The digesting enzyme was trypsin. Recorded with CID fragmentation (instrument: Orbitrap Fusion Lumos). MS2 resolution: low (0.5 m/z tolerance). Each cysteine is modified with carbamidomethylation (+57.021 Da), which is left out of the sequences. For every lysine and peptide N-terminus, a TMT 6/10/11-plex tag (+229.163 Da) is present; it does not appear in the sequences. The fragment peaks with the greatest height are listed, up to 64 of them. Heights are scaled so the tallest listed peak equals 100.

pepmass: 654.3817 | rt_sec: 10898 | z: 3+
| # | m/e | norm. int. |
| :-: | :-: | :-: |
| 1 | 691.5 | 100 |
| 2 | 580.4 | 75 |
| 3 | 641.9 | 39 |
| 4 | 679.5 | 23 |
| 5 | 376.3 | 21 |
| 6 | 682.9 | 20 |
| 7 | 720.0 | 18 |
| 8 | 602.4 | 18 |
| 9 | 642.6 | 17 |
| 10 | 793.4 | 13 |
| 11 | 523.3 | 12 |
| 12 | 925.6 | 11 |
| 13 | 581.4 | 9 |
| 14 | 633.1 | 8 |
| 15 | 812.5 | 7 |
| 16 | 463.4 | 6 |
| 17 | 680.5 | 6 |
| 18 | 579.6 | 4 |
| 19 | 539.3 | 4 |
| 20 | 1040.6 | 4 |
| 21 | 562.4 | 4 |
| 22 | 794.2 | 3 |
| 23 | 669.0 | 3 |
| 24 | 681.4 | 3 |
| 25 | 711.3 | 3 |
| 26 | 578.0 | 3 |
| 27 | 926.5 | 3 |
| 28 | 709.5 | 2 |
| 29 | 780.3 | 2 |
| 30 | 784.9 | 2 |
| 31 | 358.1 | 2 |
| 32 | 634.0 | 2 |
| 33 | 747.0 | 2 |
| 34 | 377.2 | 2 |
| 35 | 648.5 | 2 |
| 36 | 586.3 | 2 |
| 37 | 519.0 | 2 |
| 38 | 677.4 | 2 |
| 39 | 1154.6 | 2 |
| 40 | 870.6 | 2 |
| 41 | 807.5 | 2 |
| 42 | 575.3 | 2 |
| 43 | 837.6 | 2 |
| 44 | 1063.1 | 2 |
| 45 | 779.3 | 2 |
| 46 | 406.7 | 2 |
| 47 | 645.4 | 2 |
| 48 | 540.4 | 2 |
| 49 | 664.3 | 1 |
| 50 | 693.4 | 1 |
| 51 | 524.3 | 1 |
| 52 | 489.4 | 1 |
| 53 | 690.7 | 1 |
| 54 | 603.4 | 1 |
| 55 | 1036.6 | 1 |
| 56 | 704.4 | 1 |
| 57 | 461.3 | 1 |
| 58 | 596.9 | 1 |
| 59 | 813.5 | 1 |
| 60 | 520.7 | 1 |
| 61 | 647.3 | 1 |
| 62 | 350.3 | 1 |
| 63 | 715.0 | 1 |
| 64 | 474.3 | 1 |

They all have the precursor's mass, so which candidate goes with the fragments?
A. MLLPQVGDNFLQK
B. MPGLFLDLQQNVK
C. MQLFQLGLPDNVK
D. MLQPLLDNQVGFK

It's D: MLQPLLDNQVGFK.

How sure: 0.99
Fragment matches: 376.3 (y1) | 523.3 (y2) | 580.4 (y3) | 679.5 (y4) | 1036.6 (y7) | 602.4 (b3) | 812.5 (b5) | 925.6 (b6) | 463.4 (b6^2) | 1040.6 (b7) | 578.0 (b8^2) | 641.9 (b9^2) | 691.5 (b10^2) | 720.0 (b11^2) | 793.4 (b12^2) | 562.4 (y3-18) | 633.1 (b9-18^2) | 682.9 (b10-18^2 or b10-17^2) | 648.5 (p-18^3) | 377.2 (y1+i) | 524.3 (y2+i) | 581.4 (y3+i) | 603.4 (b3+i) | 813.5 (b5+i) | 926.5 (b6+i)